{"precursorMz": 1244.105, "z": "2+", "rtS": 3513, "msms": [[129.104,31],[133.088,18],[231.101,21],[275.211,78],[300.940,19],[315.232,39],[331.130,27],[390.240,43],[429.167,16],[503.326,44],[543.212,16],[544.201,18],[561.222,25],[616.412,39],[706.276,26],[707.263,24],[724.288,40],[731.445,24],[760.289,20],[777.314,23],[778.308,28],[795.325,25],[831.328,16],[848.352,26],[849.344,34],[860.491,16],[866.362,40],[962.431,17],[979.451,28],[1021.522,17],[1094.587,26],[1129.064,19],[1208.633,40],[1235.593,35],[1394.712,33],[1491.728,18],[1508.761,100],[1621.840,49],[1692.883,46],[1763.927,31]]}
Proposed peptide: TESENYAAINWNSFEDIIDKK
Certainty: 0.99
Chemical formula: C110H163N27O39 | Backbone bonds with an ion: 15 of 20 | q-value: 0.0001 | Protein match: Ribonucleoside-diphosphate reductase subunit beta (nrdF, A0A2R7ZUB4) | Location: 2-22 | Order taken from the database: T1-E2, S3-N5, S13-F14
Fragment matches: y1-H2O+ 129.104; b2+ 231.101; y2+ 275.211; internal-SEN 331.130; y3+ 390.240; b4-H2O+ 429.167; y4+ 503.326; b5-H2O+ 543.212; b5-NH3+ 544.201; b5+ 561.222; y5+ 616.412; b6-H2O+ 706.276; b6-NH3+ 707.263; b6+ 724.288; y6+ 731.445; b7-H2O+ 777.314; b7+ 795.325; b8-H2O+ 848.352; b8-NH3+ 849.344; y7+ 860.491; b8+ 866.362; b9-NH3+ 962.431; b9+ 979.451; y9+ 1094.587; y19++ 1129.064; y10+ 1208.633; precursor-NH3++ 1235.593; y11+ 1394.712; y12-NH3+ 1491.728; y12+ 1508.761; y13+ 1621.840; y14+ 1692.883; y15+ 1763.927

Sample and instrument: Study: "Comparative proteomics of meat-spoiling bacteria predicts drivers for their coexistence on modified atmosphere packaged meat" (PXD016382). Sample conditions: material: bacterial cells; medium: meat simulation medium; time: exponential growth phase. Protease used: trypsin. Data were collected with HCD fragmentation on Q Exactive HF-X.